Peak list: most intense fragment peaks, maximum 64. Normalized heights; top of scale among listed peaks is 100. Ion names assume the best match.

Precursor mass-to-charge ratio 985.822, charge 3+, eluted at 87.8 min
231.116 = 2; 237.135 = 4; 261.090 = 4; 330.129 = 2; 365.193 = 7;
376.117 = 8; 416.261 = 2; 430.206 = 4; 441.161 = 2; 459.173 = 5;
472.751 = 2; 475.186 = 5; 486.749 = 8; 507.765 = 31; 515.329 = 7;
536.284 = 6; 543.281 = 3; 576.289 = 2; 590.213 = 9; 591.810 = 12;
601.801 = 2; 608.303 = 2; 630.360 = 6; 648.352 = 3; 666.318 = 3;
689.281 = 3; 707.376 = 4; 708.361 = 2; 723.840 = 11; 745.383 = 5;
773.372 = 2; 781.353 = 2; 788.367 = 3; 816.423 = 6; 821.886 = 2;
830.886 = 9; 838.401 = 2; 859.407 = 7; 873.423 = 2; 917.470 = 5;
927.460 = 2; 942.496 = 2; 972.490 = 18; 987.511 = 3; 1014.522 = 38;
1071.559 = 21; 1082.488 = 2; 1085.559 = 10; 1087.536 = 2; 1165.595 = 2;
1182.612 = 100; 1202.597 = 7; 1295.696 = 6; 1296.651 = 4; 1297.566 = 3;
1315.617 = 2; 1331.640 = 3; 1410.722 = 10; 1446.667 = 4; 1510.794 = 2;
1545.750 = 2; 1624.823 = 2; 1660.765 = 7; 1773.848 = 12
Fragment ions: y3 +QIR = 416.26 | y4 +V = 515.33 | y5 +D = 630.36 | y6 +D = 745.38 | y7 +A = 816.42 | y8 +T = 917.47 | y9 +P = 1014.52 | y9^2 = 507.77 | y10 +A = 1085.56 | y10^2 = 543.28 | y11 +P = 1182.61 | y11^2 = 591.81 | y12 +L = 1295.70 | y12^2 = 648.35 | y13 +D = 1410.72 | y15 +DV = 1624.82 | b2 +VH = 237.14 | b3 +Q = 365.19 | b6 +PGG = 576.29 | b8 +PD = 788.37 | b9 +A = 859.41 | b9^2 = 430.21 | b10 +L = 972.49 | b10^2 = 486.75 | b11 +V = 1071.56 | b11^2 = 536.28 | b12 +M = 1202.60 | b12^2 = 601.80 | b13 +E = 1331.64 | b14 +D = 1446.67 | b14^2 = 723.84 | b15 +V = 1545.75 | b15^2 = 773.37 | b16 +D = 1660.77 | b16^2 = 830.89 | b17 +L = 1773.85 | y11-NH3 = 1165.60 | b16-H2O^2 = 821.89 | int VM = 231.12 | int ME = 261.09 | int DVD = 330.13 | int MED = 376.12 | int EDVD = 459.17 | int VMED = 475.19
Possible identities:
  VHQPGGPDALVMEDVDLPAPTADDVQIR 0.99
Modifications: none
Molecular formula: C127H203N35O44S
Share of listed intensity explained: 89%
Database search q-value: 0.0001
From protein: Quinone oxidoreductase (F7D13_15005, A0ABX6EKC2)
Residues: 7-34
Measured neutral mass: 2954.444 Da

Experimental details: Taxonomy: Methylocystis hydrogenophila. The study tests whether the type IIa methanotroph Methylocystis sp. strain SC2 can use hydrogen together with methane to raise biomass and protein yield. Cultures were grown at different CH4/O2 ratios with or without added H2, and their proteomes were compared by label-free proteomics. The sample: strain: SC2; material: cells. The sample was digested using trypsin. Acquisition instrument: Q Exactive.